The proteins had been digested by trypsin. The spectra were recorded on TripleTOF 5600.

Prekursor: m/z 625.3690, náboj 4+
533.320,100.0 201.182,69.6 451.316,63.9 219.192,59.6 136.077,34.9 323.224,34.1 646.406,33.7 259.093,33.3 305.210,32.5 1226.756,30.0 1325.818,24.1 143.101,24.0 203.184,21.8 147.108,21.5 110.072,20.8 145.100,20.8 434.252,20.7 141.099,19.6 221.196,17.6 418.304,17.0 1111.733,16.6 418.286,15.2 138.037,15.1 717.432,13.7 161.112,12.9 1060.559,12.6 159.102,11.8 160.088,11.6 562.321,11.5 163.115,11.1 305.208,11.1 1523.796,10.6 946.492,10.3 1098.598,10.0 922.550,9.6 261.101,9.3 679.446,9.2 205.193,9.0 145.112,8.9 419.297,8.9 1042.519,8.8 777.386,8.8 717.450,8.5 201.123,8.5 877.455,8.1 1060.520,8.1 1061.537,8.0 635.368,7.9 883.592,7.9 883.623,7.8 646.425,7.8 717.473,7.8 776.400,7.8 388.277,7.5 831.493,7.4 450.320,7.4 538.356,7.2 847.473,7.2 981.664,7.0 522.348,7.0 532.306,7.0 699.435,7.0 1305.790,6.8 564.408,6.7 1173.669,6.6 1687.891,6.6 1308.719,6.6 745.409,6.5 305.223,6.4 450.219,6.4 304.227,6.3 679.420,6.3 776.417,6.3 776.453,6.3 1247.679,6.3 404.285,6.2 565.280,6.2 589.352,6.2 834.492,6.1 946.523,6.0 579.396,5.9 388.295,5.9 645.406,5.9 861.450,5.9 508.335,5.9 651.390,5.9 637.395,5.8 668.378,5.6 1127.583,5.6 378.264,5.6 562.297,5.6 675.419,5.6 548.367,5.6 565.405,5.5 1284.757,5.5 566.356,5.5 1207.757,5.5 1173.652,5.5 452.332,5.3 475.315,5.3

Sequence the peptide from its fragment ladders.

The precursor at m/z 625.3690 with charge 4+ has a neutral mass of 2497.447 Da.

y series, read from the C-terminus, beginning at water plus a proton (19.018):
y1 451.316: +432.298 = K(+304.21)
y2 883.623: +432.307 = K(+304.21)
y4 1111.733: +228.110 = maybe D + L/I, or E + V, or M + P; order not shown
y5 1226.756: +115.023 = D
y6 1325.818: +99.062 = V
Difference between MH+ and the last y ion: 1172.64 = a gap, not read here

The b series is read from the N-terminus and starts from a proton (1.007):
b1 418.304: +417.297 = L/I with the terminal +304.21
b2 533.320: +115.016 = D
b3 646.406: +113.086 = L/I
b4 717.450: +71.044 = A
b5 831.493: +114.043 = N
b6 946.523: +115.030 = D
b7 1060.559: +114.036 = N
b8 1173.652: +113.093 = L/I

What the steps support is (+304.21)-LDLANDNLVD<228.110>K(+304.21)K(+304.21); they leave the rest open. L = Leu or Ile.

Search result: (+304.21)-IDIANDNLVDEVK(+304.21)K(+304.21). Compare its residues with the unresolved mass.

EV accounts for the 228.110 gap (calc. 228.111).
Its calculated mass is 2497.452 Da, and the precursor gives 2497.447.

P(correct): 99%
Annotation: y1 (451.32) | y2 (883.62) | y4 (1111.73) | y5 (1226.76) | y6 (1325.82) | y9++ (834.49) | b1 (418.30) | b2 (533.32) | b3 (646.41) | b4 (717.45) | b5 (831.49) | b6 (946.52) | b7 (1060.56) | b8 (1173.65) | b4-H2O (699.44)